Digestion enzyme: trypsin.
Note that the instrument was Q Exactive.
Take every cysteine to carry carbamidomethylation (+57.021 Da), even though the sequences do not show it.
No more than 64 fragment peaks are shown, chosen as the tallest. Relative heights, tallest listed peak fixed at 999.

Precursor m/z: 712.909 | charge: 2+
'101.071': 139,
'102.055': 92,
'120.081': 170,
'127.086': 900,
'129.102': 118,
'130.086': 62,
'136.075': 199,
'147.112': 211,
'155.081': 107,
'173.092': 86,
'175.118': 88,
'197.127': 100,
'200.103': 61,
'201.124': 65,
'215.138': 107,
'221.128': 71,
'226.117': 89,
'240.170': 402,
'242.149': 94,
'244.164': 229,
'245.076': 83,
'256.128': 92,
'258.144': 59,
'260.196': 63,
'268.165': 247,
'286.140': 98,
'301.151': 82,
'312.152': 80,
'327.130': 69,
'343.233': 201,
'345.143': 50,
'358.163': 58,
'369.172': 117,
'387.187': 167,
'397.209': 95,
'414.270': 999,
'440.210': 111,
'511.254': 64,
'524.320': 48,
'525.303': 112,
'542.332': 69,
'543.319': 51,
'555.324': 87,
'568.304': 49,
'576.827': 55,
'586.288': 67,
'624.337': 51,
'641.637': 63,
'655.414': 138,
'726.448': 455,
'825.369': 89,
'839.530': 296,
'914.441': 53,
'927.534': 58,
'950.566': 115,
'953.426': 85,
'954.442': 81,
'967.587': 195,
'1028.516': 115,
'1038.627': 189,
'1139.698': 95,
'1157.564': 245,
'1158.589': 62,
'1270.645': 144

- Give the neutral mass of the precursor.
  1423.803 Da, which is the difference m/z − 1.00728 multiplied by 2.

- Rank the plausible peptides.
  GDITAQIALQPGLK (confidence 99%)

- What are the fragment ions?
  * 101.071 = immonium Q
* 129.102 = y1-H2O+
* 130.086 = y1-NH3+
* 147.112 = y1+
* 258.144 = a3+
* 260.196 = y2+
* 268.165 = internal-PGL
* 286.140 = b3+
* 301.151 = internal-TAQ
* 369.172 = b4-H2O+
* 387.187 = b4+
* 414.270 = y4+
* 440.210 = b5-H2O+
* 525.303 = y5-NH3+
* 542.332 = y5+
* 586.288 = b6+
* 655.414 = y6+
* 726.448 = y7+
* 839.530 = y8+
* 950.566 = y9-NH3+
* 967.587 = y9+
* 1038.627 = y10+